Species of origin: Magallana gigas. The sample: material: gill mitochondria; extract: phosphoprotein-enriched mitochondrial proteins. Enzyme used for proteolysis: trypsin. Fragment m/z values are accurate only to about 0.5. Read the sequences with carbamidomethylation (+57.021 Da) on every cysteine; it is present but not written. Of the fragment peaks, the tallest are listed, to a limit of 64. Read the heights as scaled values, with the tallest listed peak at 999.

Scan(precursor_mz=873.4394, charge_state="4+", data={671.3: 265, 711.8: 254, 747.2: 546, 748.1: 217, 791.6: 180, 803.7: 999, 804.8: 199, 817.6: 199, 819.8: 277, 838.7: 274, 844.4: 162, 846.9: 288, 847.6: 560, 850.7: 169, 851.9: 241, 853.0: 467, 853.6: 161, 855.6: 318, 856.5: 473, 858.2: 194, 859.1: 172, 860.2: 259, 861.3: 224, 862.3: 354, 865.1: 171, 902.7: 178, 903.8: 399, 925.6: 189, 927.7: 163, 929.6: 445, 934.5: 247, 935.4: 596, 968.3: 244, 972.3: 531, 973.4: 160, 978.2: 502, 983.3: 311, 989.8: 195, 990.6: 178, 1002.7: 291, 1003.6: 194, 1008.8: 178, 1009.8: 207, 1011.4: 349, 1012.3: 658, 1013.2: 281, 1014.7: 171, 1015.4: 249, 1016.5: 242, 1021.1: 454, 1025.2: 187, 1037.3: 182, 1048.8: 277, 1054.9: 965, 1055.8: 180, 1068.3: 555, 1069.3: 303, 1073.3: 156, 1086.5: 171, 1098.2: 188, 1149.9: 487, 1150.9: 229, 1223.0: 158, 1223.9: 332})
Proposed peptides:
1. DTLTEEQTQFYISETVLAIDSIHNLGFIHR (0.99)
Calculated monoisotopic mass: 3489.7416 Da | Bonds covered: 8 of 29 | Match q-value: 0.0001 | Order not shown by the fragments: D1-T4, E6-Y11, V16-H23, N24-R30
Fragment assignments: 671.3: b6-H2O; 853.0: y15++; 856.5: y7; 903.8: y16++; 968.3: y17++; 978.2: y25+++; 1011.4: y18++; 1021.1: y26+++; 1068.3: y19++; 1149.9: y20++ or b20++